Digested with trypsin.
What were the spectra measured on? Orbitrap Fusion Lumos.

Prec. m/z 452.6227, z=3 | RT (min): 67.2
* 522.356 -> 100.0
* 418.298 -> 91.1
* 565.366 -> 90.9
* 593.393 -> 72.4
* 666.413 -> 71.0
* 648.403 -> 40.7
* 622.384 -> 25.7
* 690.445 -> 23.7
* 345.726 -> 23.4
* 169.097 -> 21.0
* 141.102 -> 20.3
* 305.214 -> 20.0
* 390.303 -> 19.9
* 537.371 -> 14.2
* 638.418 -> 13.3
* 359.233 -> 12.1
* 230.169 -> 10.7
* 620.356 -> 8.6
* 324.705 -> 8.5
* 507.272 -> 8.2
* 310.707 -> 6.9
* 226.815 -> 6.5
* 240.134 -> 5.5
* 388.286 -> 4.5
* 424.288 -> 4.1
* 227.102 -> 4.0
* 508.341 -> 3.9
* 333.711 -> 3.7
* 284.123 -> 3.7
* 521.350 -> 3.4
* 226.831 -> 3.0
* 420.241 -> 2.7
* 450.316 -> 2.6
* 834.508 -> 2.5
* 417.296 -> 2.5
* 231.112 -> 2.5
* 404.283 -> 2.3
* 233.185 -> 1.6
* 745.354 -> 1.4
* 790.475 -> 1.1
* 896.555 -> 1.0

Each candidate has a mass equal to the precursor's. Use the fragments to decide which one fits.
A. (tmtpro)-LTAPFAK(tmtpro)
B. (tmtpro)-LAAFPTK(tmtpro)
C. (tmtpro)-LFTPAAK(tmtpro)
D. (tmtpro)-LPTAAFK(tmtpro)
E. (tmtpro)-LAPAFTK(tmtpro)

The answer is C. Looking at matched b and y ions, we get 3 for A, 1 for B, 8 for C, 1 for D and 1 for E.

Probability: 0.95
Ion assignments:
PA-CO internal 141.102
PA internal 169.097
PAA internal 240.134
whole tag 305.214
y4++ 345.726
a1 390.303
b1 418.298
y2 522.356
a2 537.371
b2 565.366
y3 593.393
a3 638.418
b3-H2O 648.403
b3 666.413
y4 690.445
b5 834.508